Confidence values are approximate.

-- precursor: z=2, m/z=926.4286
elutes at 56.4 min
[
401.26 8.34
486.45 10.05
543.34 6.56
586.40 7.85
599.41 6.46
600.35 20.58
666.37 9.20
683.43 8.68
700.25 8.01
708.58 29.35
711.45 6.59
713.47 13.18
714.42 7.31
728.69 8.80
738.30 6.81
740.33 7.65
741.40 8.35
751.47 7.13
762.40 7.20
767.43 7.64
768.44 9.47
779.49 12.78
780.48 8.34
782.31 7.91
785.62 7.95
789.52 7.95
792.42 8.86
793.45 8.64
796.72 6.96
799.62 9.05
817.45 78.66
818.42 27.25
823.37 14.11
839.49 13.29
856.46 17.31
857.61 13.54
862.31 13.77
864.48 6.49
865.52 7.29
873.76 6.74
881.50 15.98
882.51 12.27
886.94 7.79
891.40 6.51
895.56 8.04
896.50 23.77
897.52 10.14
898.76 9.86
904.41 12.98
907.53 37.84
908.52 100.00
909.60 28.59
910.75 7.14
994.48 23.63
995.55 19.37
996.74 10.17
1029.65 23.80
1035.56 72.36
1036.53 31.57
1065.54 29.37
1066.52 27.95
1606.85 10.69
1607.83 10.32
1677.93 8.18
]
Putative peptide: GTYDMVRPDGTHFEAR
Assignment confidence: good, 90%
Error: +3.1 ppm | Intensity explained: 31% | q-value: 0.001 | Taxon: Myxococcus xanthus | Neutral mass: 1850.843 Da
Annotated peaks: y7 = 817.45, b9 = 1035.56, b9 iso1 = 1036.53, y12(2+) = 708.58, y7 iso1 = 818.42, y9 = 1029.65, b7 = 823.37, b15(2+) = 839.49, b14 = 1606.85, b14 iso1 = 1607.83, b15 = 1677.93

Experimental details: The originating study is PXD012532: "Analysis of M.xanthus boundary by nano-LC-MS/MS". Taxonomy: Myxococcus xanthus DK 1622. Recorded for this sample: strain: DK1622; material: colony cells from interaction zone; medium: CTT agar (1.5%); pairing: wild type with wild type (non-boundary); genotype: wild type. Digestion protease: trypsin. The fragmentation method was CID, and the measurements were made on LTQ Orbitrap Velos. Fragment tolerance: 0.5 m/z.